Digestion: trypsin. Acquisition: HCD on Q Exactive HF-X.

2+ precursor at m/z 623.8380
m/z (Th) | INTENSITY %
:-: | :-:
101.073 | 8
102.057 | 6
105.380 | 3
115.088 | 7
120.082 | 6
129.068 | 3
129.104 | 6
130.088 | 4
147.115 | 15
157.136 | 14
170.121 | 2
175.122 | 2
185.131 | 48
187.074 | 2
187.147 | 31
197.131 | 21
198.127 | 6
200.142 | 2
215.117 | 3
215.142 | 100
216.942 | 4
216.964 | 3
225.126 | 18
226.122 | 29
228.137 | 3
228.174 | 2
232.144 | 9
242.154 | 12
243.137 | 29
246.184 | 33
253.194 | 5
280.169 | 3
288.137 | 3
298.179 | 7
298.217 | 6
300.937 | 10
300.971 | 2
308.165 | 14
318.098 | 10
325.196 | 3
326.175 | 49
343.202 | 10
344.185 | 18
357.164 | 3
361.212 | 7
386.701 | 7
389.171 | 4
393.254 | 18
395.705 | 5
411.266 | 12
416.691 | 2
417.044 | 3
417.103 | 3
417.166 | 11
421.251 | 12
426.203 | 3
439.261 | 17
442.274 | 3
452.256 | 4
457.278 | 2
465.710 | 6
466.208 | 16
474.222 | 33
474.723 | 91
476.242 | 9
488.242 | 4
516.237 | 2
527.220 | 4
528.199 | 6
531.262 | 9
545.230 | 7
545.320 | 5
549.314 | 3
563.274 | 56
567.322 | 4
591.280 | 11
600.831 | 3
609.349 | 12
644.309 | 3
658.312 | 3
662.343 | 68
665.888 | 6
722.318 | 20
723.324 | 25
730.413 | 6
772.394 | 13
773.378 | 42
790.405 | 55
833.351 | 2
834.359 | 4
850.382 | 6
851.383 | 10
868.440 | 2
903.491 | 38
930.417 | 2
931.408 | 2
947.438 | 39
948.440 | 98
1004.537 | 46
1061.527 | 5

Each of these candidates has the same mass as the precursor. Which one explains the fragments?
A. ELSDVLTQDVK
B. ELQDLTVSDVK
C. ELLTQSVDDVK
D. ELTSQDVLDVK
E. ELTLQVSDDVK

ELTLQVSDDVK, choice E.

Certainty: 0.99
Fragment annotation: immonium Q 101.073, a1 102.057, y1-18 129.104, y1-17 130.088, y1 147.115, int. QV-28 200.142, a2 215.142, b2-18 225.126, int. QV 228.137, y2-18 228.174, int. LQ 242.154, b2 243.137, y2 246.184, int. SDD 318.098, b3-18 326.175, y3-18 343.202, b3 344.185, y3 361.212, y7-18(2+) 386.701, y7(2+) 395.705, int. VSDD 417.166, b4-18 439.261, int. TLQV 442.274, y4 476.242, y5 563.274, b5-18 567.322, y6 662.343, y7-18 772.394, y7-17 773.378, y7 790.405, y8 903.491, y9 1004.537
Likely also present: LAIPQMTEEGR (2+, m/z 622.83): y1 175.122, b2 185.131, y2 232.144, b3 298.217, y5 591.280, y6 722.318, y7 850.382, y8 947.438